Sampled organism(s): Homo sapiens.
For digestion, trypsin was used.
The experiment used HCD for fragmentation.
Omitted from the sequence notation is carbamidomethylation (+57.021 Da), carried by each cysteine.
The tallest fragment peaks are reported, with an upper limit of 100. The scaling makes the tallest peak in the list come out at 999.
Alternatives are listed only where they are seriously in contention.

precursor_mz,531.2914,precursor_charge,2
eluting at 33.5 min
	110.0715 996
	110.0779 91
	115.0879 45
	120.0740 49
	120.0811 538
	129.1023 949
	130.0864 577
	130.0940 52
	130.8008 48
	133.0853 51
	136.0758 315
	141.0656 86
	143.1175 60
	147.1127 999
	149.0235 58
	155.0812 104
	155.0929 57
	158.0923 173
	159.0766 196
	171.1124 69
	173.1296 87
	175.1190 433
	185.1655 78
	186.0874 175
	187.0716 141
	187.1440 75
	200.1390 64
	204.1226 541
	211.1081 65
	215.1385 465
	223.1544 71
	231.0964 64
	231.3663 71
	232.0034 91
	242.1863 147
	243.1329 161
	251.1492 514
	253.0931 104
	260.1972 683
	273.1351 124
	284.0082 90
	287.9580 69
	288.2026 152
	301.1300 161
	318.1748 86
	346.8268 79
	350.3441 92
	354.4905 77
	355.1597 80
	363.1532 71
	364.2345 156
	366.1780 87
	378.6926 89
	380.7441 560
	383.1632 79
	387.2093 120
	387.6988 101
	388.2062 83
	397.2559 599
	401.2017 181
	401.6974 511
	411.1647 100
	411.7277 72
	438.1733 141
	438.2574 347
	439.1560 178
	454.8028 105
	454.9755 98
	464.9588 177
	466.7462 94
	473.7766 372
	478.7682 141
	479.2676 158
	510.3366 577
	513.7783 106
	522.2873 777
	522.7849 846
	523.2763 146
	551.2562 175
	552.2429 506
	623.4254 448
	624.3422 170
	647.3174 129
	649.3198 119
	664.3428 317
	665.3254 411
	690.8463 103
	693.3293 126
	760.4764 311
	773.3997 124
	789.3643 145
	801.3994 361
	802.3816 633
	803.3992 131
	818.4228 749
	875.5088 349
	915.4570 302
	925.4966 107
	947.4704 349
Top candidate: N[+0.9840]ADHLLHLK
Assignment confidence: 99%
PTMs: deamidation on N1 | Calculated monoisotopic mass: 1060.5665 Da | Share of listed intensity explained: 57% | Bond coverage: 8 of 8 | Source protein: U3 small nucleolar RNA-associated protein 4 homolog (UTP4, Q969X6) | Species: Homo sapiens | Precursor neutral mass: 1060.568 Da | Order not shown by the fragments: none
Ion assignments: 110.0715 (imm. H) | 129.1023 (y1-H2O+) | 130.0864 (y1-NH3+) | 147.1127 (y1+) | 159.0766 (a2+) | 187.0716 (b2+) | 223.1544 (internal HL-CO) | 242.1863 (y2-H2O+) | 251.1492 (internal HL) | 253.0931 (internal DH) | 260.1972 (y2+) | 364.2345 (internal HLL) | 366.1780 (internal DHL) | 380.7441 (y6++) | 397.2559 (y3+) | 401.6974 (b7++) | 411.1647 (a4+) | 438.2574 (y7++) | 439.1560 (b4+) | 473.7766 (y8++) | 510.3366 (y4+) | 522.2873 (precursor-H2O++) | 522.7849 (precursor-NH3++) | 552.2429 (b5+) | 623.4254 (y5+) | 647.3174 (b6-H2O+) | 665.3254 (b6+) | 760.4764 (y6+) | 802.3816 (b7+) | 875.5088 (y7+) | 915.4570 (b8+)